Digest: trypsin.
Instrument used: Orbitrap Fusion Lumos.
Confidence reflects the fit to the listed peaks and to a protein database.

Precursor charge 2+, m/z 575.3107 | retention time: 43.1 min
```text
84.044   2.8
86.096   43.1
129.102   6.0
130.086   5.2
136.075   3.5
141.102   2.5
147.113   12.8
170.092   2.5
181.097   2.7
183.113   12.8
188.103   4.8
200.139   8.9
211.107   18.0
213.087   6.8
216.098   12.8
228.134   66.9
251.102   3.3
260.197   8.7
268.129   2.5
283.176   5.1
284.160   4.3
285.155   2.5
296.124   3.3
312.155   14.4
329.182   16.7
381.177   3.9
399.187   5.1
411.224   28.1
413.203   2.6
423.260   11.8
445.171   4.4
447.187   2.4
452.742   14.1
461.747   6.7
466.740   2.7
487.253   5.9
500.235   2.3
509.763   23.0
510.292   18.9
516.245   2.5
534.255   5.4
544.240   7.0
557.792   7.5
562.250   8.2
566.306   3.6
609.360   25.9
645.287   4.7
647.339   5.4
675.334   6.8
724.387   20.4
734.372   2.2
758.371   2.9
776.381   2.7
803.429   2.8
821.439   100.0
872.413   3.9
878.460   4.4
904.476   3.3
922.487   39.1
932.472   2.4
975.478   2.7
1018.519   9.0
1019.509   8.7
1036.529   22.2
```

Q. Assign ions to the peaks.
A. 147.11: y1 +K; 260.20: y2 +L; 423.26: y3 +Y; 510.29: y4 +S; 609.36: y5 +V; 724.39: y6 +D; 821.44: y7 +P; 411.22: y7^2+; 922.49: y8 +T; 461.75: y8^2+; 1036.53: y9 +N; 228.13: b2 +IN; 329.18: b3 +T; 129.10: y1-H2O; 130.09: y1-NH3; 803.43: y7-H2O; 904.48: y8-H2O; 452.74: y8-H2O^2+; 1018.52: y9-H2O; 1019.51: y9-NH3; 509.76: y9-H2O^2+; 211.11: b2-NH3; 312.16: b3-NH3; 872.41: b8-H2O; 200.14: a2; 566.31: precursor-H2O^2+; 188.10: internal NT-CO; 213.09: internal PD; 216.10: internal NT; 251.10: internal SY; 399.19: internal PDVS; 413.20: internal TPDV; 562.25: internal PDVSY; 675.33: internal PDVSYL; 86.10: imm. L/I; 136.08: imm. Y

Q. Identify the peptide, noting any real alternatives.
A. INTPDVSYLK [99%]

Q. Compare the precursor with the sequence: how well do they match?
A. Theoretical m/z 575.3111; mass error -0.8 ppm.

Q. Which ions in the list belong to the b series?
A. b2 and b3.

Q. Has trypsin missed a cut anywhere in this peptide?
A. No site was missed.